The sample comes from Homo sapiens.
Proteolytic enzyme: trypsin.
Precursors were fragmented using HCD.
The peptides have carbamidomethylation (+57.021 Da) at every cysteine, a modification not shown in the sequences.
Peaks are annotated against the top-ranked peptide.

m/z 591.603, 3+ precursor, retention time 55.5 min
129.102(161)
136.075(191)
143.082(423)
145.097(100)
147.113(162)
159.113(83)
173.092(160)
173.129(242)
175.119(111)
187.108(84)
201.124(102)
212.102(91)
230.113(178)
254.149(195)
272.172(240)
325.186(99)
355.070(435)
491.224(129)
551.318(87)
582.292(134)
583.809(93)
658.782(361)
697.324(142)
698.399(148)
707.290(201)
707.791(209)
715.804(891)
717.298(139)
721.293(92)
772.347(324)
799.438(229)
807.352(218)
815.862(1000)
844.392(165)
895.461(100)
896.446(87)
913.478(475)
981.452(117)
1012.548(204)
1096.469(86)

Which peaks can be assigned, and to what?
136.08: imm. Y; 143.08: b1; 173.13: SI-CO internal; 175.12: y1; 201.12: SI internal; 212.10: b2-H2O; 230.11: b2; 272.17: y2; 325.19: b3-H2O; 491.22: y7^2+; 658.78: y10^2+; 697.32: y5; 707.29: y11-NH3^2+; 707.79: y11-NH3^2+ isotope; 715.80: y11^2+; 772.35: y12^2+; 807.35: y13-NH3^2+; 815.86: y13^2+; 844.39: y6; 981.45: y7; 1096.47: y8

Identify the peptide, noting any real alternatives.
(carb)-VSINGYDHFCQHPR (0.99)

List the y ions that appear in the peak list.
y1, y2, y5, y6, y7, y8, y10, y11, y12 and y13.

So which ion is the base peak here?
mz=815.862; ion=y13^2+; description=the last 13 residues (SINGYDHFCQHPR), charge 2+

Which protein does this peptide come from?
E3 ubiquitin-protein ligase RNF216 (RNF216, Q9NWF9), residues 705 to 718.

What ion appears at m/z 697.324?
m/z 697.324: y5, the last 5 residues (CQHPR), charge 1+.